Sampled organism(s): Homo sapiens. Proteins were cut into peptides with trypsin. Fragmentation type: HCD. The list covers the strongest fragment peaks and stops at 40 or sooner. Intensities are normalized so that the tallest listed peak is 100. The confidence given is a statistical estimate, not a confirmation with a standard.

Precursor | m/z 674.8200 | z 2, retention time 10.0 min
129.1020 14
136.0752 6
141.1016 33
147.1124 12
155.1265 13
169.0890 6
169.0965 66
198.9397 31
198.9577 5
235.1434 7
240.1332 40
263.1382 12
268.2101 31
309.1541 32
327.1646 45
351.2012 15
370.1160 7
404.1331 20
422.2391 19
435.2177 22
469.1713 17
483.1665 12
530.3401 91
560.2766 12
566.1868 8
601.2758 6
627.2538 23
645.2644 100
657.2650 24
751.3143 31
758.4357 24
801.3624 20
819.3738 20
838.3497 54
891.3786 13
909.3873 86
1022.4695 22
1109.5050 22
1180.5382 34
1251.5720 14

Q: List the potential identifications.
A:
1. PAASIASGGSN[Deamidated]SSNK 0.95

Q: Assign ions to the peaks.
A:
| m/z | ion |
|---|---|
| 129.1020 | y1-H2O+ |
| 141.1016 | a2+ |
| 147.1124 | y1+ |
| 169.0965 | b2+ |
| 240.1332 | b3+ |
| 309.1541 | b4-H2O+ |
| 327.1646 | b4+ |
| 422.2391 | b5-H2O+ |
| 435.2177 | y4+ |
| 751.3143 | y8+ |
| 838.3497 | y9+ |
| 891.3786 | y10-H2O+ |
| 909.3873 | y10+ |
| 1022.4695 | y11+ |
| 1109.5050 | y12+ |
| 1180.5382 | y13+ |
| 1251.5720 | y14+ |

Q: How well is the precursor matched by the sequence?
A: The mass error is -0.9 ppm, as the calculated m/z is 674.8206.

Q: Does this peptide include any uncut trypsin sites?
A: Count: 0.